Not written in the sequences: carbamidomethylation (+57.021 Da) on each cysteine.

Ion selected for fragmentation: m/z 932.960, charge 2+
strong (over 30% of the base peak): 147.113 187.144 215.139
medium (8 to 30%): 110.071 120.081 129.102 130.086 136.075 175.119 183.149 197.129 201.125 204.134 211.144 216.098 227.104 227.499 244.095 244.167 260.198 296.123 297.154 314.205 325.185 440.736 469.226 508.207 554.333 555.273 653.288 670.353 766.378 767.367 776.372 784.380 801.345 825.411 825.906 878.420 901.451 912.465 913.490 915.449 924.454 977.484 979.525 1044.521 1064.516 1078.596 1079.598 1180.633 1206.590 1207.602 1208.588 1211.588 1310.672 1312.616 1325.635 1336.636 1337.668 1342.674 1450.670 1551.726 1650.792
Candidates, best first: {"TIVTN(+0.98)EYMKDDFFIK": "moderate"}
Measured neutral mass: 1863.905 Da
Matched peaks: a2 at 187.14 | b2 at 215.14 | y1 at 147.11 | y12 at 1551.73 | immonium F at 120.08 | b9-NH3 at 1064.52 | y11 at 1450.67 | y2 at 260.20 | y1-H2O at 129.10 | y13²⁺ at 825.91 | int(VT) at 201.13 | y7 at 912.47 | y13 at 1650.79 | precursor-NH3²⁺ at 924.45 | y6 at 784.38 | b3 at 314.21 | immonium Y at 136.08 | y4 at 554.33 | y6-NH3 at 767.37 | y1-NH3 at 130.09 | y9 at 1206.59 | y6-H2O at 766.38 | b2-H2O at 197.13

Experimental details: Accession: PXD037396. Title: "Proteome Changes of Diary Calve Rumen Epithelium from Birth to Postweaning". Biological source: Bos taurus. Digest: trypsin. Which instrument and fragmentation? Q Exactive HF and HCD.